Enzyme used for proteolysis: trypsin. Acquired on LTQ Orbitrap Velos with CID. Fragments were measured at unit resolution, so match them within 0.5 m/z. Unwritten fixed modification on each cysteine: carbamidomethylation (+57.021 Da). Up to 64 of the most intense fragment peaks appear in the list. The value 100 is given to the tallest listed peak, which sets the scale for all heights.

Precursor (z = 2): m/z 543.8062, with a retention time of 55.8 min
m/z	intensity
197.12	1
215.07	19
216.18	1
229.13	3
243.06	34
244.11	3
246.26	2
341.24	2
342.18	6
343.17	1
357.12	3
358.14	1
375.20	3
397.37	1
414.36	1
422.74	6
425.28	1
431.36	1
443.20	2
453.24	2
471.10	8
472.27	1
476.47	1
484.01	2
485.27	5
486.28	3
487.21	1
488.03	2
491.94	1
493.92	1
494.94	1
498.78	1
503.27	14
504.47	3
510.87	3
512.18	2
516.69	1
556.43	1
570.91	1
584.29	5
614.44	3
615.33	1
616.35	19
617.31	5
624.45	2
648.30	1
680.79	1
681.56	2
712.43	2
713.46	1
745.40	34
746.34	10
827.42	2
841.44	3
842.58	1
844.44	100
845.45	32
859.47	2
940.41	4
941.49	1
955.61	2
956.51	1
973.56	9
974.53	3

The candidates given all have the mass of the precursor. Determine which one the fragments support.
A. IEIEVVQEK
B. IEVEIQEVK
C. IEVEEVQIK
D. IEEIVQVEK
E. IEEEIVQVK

Choice B, IEVEIQEVK. Looking at matched b and y ions, we get 9 for A, 16 for B, 12 for C, 12 for D and 11 for E.

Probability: 0.99
Peaks accounted for:
- 246.26: y2 +VK
- 375.20: y3 +E
- 503.27: y4 +Q
- 616.35: y5 +I
- 745.40: y6 +E
- 844.44: y7 +V
- 422.74: y7²⁺
- 973.56: y8 +E
- 243.06: b2 +IE
- 342.18: b3 +V
- 471.10: b4 +E
- 584.29: b5 +I
- 712.43: b6 +Q
- 841.44: b7 +E
- 940.41: b8 +V
- 229.13: y2-NH3
- 357.12: y3-H2O
- 485.27: y4-H2O
- 215.07: a2
- 472.27: b4 M+1
- 617.31: y5 M+1
- 713.46: b6 M+1
- 746.34: y6 M+1
- 842.58: b7 M+1
- 845.45: y7 M+1
- 941.49: b8 M+1
- 974.53: y8 M+1